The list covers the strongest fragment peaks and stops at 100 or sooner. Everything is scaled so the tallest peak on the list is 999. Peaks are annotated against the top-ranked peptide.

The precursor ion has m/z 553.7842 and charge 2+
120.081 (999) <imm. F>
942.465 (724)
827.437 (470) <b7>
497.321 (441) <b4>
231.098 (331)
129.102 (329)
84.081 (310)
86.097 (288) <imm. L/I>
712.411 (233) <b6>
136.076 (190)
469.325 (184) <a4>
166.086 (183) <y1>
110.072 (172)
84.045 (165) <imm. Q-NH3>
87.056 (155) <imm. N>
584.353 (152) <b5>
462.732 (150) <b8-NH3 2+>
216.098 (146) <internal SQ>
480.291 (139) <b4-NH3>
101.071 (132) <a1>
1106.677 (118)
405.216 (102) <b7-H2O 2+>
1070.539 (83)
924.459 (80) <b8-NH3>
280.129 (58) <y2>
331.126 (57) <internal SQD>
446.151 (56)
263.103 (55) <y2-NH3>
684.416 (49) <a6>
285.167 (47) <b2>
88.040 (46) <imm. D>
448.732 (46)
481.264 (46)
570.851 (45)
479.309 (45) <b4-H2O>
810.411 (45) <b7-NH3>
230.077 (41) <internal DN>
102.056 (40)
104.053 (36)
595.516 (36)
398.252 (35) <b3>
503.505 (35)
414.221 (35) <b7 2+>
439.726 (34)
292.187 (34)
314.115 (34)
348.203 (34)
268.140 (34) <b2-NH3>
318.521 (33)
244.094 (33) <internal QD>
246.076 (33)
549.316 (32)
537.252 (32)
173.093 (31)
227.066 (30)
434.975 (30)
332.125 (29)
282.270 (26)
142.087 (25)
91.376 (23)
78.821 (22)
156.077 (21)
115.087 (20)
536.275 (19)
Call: QRLVSQDNF (confidence 99%)
Modified residues: none | Molecular formula: C47H75N15O16 | Precursor mass error: +2.0 ppm | Intensity explained: 59% | Backbone bonds with an ion: 7 of 8 | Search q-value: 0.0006 | Residues whose order the peaks leave open: Q1-R2

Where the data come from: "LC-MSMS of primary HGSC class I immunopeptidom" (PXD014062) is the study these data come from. The analysed material came from Homo sapiens. Recorded for this sample: material: ovarian tumor tissue; clinical group: high-grade serous ovarian carcinoma; extract: MHC class I immunoprecipitated peptides (W6/32). A protease was not used on the sample before the peptides were measured. Spectra from Q Exactive HF.